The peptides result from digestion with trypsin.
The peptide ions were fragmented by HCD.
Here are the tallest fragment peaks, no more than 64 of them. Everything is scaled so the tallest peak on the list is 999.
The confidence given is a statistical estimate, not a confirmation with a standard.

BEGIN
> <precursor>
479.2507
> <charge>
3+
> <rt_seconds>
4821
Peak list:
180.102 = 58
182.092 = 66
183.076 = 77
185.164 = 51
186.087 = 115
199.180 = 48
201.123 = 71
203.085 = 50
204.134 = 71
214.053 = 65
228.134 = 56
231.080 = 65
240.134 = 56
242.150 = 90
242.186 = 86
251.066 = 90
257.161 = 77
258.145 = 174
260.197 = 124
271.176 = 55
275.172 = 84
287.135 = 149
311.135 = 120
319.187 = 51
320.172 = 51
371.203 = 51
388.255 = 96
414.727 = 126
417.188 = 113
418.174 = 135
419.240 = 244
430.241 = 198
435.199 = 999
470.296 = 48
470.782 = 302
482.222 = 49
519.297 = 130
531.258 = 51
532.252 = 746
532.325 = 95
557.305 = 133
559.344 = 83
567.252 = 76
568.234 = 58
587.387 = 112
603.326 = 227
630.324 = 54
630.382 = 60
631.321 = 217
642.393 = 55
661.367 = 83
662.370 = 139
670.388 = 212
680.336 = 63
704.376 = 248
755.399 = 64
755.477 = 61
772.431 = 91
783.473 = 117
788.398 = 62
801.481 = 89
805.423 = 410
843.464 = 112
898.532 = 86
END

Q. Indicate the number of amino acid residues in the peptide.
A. 12 residues long.

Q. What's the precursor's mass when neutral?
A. By the relation M = (m/z − 1.00728) × 3, M is 1434.730 Da.

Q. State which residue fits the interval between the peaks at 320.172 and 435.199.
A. The residue mass of aspartate (D) is 115.027, which matches the gap of 115.027.

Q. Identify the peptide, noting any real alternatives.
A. RYDPVTGQMLQK
ID confidence: 0.99

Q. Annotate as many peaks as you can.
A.
int(GQ)	186.09
int(VT)	201.12
int(LQ)	242.15
y2-18	257.16
y2-17	258.15
y2	275.17
int(TGQ)	287.14
b2	320.17
y3	388.26
b3-18	417.19
b3-17	418.17
b3	435.20
y4	519.30
b4	532.25
a5	603.33
y5-17	630.32
b5	631.32
y6	704.38
y7-17	788.40
y7	805.42
Likely interfering peptide: RVDSVLLR, charge 2, m/z 479.30; its peaks: b3 371.20, b5 557.31, y5 587.39, b6 670.39, b7 783.47, y7 801.48